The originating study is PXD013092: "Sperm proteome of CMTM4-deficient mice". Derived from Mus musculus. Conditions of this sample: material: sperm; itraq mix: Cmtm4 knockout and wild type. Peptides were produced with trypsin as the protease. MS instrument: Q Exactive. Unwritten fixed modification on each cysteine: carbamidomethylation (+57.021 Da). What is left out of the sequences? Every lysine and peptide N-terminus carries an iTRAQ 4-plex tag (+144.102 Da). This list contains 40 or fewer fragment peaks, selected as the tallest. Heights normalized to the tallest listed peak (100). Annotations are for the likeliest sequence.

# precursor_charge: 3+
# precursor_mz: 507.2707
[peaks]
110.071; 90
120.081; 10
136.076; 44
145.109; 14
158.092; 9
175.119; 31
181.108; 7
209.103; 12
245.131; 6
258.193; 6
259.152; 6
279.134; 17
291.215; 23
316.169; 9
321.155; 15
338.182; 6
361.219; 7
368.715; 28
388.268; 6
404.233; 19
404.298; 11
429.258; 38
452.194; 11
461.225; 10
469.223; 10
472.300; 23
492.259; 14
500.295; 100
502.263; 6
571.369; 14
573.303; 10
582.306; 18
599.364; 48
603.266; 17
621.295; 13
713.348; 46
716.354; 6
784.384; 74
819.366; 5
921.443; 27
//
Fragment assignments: Imm-H (110.071), Imm-Y (136.076), cleaved tag (145.109), y1-NH3 (158.092), y1 (175.119), int. HA-CO (181.108), int. HA (209.103), int. MI (245.131), b1 (258.193), int. AMI (316.169), y2-NH3 (321.155), y2 (338.182), b6++ (368.715), b7++ (404.233), b3 (429.258), y3-NH3 (452.194), y7++ (461.225), y3 (469.223), a4 (472.300), b4 (500.295), a5 (571.369), y4 (582.306), b5 (599.364), y5 (713.348), y6 (784.384), y7 (921.443)
Likeliest peptide: LGNAVHAMIMYR
Confidence in the match: 0.99
Other contenders: -
Mods: only the fixed ones | Calculated monoisotopic mass: 1518.7921 Da | Explained intensity: 82% | Backbone bonds with an ion: 10 of 11 | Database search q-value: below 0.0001 | Protein match: Carnitine O-palmitoyltransferase 1, muscle isoform (Cpt1b, Q924X2) | Protein's organism: Mus musculus | Measured neutral mass: 1518.790 Da